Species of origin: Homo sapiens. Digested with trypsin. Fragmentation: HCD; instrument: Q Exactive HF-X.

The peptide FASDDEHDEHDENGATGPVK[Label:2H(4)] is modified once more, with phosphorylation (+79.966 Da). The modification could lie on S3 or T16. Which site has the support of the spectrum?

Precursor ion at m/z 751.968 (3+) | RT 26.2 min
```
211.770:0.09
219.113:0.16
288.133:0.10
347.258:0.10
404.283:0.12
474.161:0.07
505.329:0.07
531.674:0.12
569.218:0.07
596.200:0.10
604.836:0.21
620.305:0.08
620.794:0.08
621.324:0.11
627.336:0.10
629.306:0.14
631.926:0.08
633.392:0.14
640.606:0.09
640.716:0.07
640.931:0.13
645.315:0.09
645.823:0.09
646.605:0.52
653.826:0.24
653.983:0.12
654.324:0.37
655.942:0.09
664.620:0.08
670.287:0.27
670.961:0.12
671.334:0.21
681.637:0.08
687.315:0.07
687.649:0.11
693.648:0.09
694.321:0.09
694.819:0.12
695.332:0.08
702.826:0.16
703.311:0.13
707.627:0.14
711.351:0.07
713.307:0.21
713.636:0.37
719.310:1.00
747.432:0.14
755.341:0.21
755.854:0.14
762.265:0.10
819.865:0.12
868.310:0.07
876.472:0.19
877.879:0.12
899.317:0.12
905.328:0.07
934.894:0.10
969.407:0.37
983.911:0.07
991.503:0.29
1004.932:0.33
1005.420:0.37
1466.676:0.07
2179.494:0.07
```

Position of the modification: S3. Written out: FAS[Phospho]DDEHDEHDENGATGPVK[Label:2H(4)]. Ion(s) y14(2+) at 755.341, y9 at 876.472 and y10 at 991.503: match for S3, no match for T16.

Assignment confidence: firm, 99%
Ions assigned:
219.113 → b2
288.133 → b3-H3PO4
347.258 → y3
404.283 → y4
505.329 → y5
620.305 → y12-H2O(2+)
620.794 → y12-NH3(2+)
629.306 → y12(2+)
633.392 → y7
640.716 → b11-H3PO4(2+)
719.310 → parent-H3PO4(3+)
747.432 → y8
755.341 → y14(2+)
762.265 → b13-H3PO4(2+)
819.865 → y15(2+)
876.472 → y9
899.317 → b8-H3PO4
905.328 → b17-H3PO4(2+)
934.894 → y17(2+)
969.407 → y18-H3PO4(2+)
991.503 → y10
1004.932 → y19-H3PO4(2+)